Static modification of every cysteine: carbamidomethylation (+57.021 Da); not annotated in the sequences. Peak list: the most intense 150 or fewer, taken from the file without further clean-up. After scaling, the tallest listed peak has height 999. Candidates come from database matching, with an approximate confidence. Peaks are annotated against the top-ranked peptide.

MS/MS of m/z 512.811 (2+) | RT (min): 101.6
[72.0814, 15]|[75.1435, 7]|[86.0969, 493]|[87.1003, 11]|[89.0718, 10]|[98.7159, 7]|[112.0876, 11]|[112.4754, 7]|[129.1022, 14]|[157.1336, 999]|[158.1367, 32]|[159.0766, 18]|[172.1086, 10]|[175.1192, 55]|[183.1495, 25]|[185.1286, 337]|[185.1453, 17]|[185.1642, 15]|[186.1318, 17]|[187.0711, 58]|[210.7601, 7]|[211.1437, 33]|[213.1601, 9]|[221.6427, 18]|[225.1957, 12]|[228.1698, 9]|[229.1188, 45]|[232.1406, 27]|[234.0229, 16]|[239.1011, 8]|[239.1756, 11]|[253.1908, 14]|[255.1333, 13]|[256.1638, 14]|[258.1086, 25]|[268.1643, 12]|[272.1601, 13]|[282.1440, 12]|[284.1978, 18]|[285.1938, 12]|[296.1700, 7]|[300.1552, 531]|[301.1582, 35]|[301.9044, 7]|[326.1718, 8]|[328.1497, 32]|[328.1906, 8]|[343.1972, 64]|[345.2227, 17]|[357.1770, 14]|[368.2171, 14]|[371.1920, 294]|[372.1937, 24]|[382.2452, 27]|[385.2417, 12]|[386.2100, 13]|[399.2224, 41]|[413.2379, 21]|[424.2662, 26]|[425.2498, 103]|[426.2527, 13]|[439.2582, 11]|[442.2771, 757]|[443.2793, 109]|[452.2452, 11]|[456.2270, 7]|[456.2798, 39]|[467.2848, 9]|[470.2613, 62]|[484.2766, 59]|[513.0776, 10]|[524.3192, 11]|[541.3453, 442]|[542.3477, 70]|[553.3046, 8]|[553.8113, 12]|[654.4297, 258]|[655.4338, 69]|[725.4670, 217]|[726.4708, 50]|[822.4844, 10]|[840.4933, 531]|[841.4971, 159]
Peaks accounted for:
  72.0814 V immonium
  86.0969 L/I immonium
  87.1003 L/I immonium M+1
  112.0876 R-NH3 immonium
  157.1336 a2
  158.1367 a2 M+1
  159.0766 int DA-CO
  175.1192 y1
  183.1495 int PI-CO
  185.1286 b2
  185.1642 int LV-CO
  186.1318 b2 M+1
  187.0711 int DA
  211.1437 int PI
  213.1601 int LV
  229.1188 int ID
  232.1406 y2
  268.1643 int PIG
  272.1601 a3
  282.1440 b3-H2O
  284.1978 int ALV
  300.1552 b3
  301.1582 b3 M+1
  343.1972 a4
  345.2227 y3
  371.1920 b4
  372.1937 b4 M+1
  399.2224 int DALV
  413.2379 int IDAL
  424.2662 y4-H2O
  425.2498 y4-NH3
  426.2527 y4-NH3 M+1
  442.2771 y4
  443.2793 y4 M+1
  456.2798 a5
  484.2766 b5
  524.3192 y5-NH3
  541.3453 y5
  542.3477 y5 M+1
  654.4297 y6
  655.4338 y6 M+1
  725.4670 y7
  726.4708 y7 M+1
  822.4844 y8-H2O
  840.4933 y8
  841.4971 y8 M+1
First choice: AIDALVPIGR
Estimated confidence: confident, 99%
Mods: none
Theoretical neutral mass: 1023.6077 Da
Matched intensity: 93%
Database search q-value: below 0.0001
From protein: ATP synthase subunit alpha (atpA, P63675)
Taxon: Staphylococcus aureus
Observed mass: 1023.607 Da
Residues whose order the peaks leave open: A1-I2

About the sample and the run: Organism: Staphylococcus aureus. Cytoplasmic protein extracts from cells grown 6 h, trypsin digestion, label-free spectral count nanoLC-MS/MS (TripleTOF 5600 or Q Exactive), in triplicate. Conditions of this sample: material: cytoplasmic proteins; method: label-free nanoLC-MS/MS. The proteins underwent trypsin digestion.